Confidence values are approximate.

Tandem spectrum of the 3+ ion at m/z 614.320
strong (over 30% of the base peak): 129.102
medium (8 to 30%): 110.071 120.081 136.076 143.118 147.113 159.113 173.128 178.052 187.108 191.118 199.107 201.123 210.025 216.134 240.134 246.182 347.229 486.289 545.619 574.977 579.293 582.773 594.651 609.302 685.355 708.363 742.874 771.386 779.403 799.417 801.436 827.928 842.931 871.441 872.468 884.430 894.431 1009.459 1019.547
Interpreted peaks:
129.102 y1-H2O
120.081 F immonium
871.441 y15^2
147.113 y1
827.928 y14^2
801.436 y7
872.468 y8
187.108 b2
1019.547 y9
771.386 y13^2
159.113 a2
347.229 y3
246.182 y2
110.071 H immonium
685.355 b6
Proposed peptide: VSLD[+57.0215]VNHFAPDELTVK 45% / VSLDVNH[+57.0215]FAPDELTVK 15% / [+57.0215]-VSLDVNHFAPDELTVK 15%
Localization is not certain.

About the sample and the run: Sample origin: Mus musculus. Experimental condition: material: keratinocytes; genotype: Cre-inducible TurboID-MAP3K1 transgenic. Digestion: trypsin. Mass spectrometer Orbitrap Eclipse, fragmentation HCD.